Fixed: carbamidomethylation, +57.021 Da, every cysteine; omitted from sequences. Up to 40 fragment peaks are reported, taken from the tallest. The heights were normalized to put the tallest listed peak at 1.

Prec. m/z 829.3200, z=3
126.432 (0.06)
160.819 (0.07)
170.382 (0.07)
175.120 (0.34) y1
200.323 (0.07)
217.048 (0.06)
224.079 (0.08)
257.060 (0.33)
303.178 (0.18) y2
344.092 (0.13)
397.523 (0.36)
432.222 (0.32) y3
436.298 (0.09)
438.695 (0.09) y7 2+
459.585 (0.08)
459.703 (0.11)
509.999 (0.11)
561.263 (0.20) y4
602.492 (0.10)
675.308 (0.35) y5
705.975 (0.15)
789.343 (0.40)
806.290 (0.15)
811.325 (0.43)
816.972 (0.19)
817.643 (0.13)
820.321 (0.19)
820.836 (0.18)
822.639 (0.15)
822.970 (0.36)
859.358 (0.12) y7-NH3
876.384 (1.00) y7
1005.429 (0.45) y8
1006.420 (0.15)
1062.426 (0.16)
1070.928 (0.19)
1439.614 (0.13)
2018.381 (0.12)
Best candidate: EASPSN[+0.9840]SCQDSTDTESNNEEQR (50%); alternatively EASPSNSCQ[+0.9840]DSTDTESNNEEQR (30%); alternatively EASPSNSCQDSTDTESNNEEQR at M+1 (5%)
Protein: DNA-binding protein Ikaros (IKZF1, Q13422); Protein positions: 387-408

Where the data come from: This one is from Homo sapiens. Enzyme used for proteolysis: trypsin. Fragment ions were generated by HCD.